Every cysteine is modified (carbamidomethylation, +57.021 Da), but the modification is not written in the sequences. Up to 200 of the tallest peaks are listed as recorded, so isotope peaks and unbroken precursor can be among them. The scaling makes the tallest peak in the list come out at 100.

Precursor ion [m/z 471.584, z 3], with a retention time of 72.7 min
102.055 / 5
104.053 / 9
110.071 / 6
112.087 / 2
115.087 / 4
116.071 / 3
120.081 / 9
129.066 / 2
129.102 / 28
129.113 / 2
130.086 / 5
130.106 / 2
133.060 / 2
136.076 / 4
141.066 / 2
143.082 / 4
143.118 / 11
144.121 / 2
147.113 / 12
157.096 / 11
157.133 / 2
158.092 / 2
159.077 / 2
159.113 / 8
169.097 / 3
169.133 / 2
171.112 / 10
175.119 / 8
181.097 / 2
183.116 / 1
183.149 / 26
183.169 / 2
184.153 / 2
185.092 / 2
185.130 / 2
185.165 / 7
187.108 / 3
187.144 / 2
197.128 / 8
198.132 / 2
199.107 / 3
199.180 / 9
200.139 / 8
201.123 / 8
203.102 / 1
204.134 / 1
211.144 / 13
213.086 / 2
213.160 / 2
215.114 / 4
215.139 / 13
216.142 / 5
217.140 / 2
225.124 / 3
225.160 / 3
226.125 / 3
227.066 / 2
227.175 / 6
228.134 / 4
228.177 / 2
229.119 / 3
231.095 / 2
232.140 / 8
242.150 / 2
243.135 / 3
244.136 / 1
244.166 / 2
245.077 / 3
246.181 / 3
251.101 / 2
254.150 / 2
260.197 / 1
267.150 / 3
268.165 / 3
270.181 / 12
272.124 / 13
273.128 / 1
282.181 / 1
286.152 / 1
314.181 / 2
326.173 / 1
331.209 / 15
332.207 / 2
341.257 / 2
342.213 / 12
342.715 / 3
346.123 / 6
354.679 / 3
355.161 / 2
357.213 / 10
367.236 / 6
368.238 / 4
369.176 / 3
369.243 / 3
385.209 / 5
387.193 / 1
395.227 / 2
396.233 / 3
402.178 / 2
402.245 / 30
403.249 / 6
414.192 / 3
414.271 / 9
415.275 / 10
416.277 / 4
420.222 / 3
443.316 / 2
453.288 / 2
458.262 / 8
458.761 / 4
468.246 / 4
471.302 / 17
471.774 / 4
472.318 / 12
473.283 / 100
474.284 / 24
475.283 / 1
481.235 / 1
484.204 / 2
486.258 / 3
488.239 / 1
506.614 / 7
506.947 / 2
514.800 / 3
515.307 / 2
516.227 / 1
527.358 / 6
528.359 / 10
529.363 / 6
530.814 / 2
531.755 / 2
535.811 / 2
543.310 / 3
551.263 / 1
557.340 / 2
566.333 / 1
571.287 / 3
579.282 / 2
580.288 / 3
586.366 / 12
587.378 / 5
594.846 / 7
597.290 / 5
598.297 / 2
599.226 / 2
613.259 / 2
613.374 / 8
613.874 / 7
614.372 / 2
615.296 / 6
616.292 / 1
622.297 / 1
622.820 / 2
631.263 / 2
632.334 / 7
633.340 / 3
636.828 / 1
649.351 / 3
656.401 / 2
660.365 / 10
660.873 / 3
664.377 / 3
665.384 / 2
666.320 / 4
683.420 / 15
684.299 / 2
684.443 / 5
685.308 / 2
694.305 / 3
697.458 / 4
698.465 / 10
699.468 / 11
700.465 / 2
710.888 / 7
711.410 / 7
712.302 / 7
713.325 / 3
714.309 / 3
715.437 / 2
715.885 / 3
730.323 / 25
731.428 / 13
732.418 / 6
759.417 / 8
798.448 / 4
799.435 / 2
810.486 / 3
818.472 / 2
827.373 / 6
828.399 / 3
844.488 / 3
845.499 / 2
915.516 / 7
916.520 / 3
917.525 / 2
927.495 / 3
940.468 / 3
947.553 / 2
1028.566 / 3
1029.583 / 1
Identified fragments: immonium E = 102.055; immonium R-17 = 112.087; int(AA-28) = 115.087; a(2) = 129.102; immonium R = 129.113; a(2)+i = 130.106; int(AA) = 143.082; int(AV-28) = 143.118; int(AV-28)+i = 144.121; b(2) = 157.096; int(IA-28) = 157.133; y(1)-17 = 158.092; int(AV) = 171.112; y(1) = 175.119; int(PI-28) = 183.149; int(PI-28)+i = 184.153; int(DP-28) = 185.092; int(IA) = 185.130; int(IT-28) = 187.144; int(IT-18) = 197.128; int(IT-18)+i = 198.132; int(DI-28) = 201.123; int(TE-28) = 203.102; int(PI) = 211.144; int(DP) = 213.086; y(2)-17 = 215.114; int(IT) = 215.139; int(IT)+i = 216.142; int(ED-18) = 227.066; int(AVG) = 228.134; int(DI) = 229.119; int(TE) = 231.095; y(2) = 232.140; int(AAV) = 242.150; int(ED) = 245.077; b(3) = 272.124; b(3)+i = 273.128; int(PIA) = 282.181; y(3)-17 = 314.181; int(DPI) = 326.173; y(3) = 331.209; y(7)(2+) = 342.213; y(7)(2+)+i = 342.715; int(TED) = 346.123; a(4) = 357.213; b(4) = 385.209; y(4) = 402.245; y(4)+i = 403.249; a(5) = 458.262; b(5)-18 = 468.246; y(5) = 473.283; y(5)+i = 474.284; y(5)+2i = 475.283; b(5) = 486.258; y(6) = 586.366; b(6)-18 = 597.290; b(6)-18+i = 598.297; b(6) = 615.296; y(7) = 683.420; b(7) = 730.323; y(8) = 798.448; b(8) = 827.373; y(9) = 927.495; b(9) = 940.468
ID: VGDITEDPIAAVGR, 99%
Theoretical neutral mass: 1411.7307 Da; Bond coverage: 12 of 13; Observed mass: 1411.730 Da

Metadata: Enzyme: trypsin. Run on Orbitrap Exploris 480, fragmented with HCD.